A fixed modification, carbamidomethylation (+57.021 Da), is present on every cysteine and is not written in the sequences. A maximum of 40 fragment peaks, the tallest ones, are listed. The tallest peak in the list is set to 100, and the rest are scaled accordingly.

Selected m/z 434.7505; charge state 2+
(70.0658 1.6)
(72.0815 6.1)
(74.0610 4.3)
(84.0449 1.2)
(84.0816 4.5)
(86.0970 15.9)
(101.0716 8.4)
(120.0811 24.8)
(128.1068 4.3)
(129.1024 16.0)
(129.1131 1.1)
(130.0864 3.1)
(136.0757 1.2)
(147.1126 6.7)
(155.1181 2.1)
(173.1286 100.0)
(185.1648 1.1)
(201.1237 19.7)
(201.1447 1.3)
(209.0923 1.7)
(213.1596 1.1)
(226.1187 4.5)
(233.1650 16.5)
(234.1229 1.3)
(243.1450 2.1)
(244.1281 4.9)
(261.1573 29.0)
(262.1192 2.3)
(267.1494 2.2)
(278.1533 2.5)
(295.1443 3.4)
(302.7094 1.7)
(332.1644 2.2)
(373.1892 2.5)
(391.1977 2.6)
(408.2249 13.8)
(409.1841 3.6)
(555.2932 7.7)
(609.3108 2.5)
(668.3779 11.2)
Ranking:
1. TVLFFNK (0.99)
PTMs: none; Molecular formula: C43H65N9O10; Theoretical neutral mass: 867.4854 Da; Precursor error: +1.2 ppm; Matched intensity: 84%; Bond coverage: 5 of 6; Order not shown by the fragments: T1-V2
Explained peaks: 72.08: imm(V) | 74.06: a1 | 84.08: imm(K-NH3) | 86.10: imm(L/I) | 120.08: imm(F) | 129.10: y1-H2O | 130.09: y1-NH3 | 147.11: y1 | 173.13: a2 | 185.16: internal-VL-CO | 201.12: b2 | 213.16: internal-VL | 234.12: internal-FN-CO | 243.15: y2-H2O | 244.13: y2-NH3 | 261.16: y2 | 262.12: internal-FN | 267.15: internal-FF-CO | 278.15: y4++ | 295.14: internal-FF | 391.20: y3-NH3 | 408.22: y3 | 555.29: y4 | 668.38: y5

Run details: The study covers Caenorhabditis elegans and Homo sapiens. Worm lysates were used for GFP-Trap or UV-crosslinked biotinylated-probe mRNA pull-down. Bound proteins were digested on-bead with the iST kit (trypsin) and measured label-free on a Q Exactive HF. The digesting enzyme was trypsin. Acquisition: HCD on Q Exactive HF.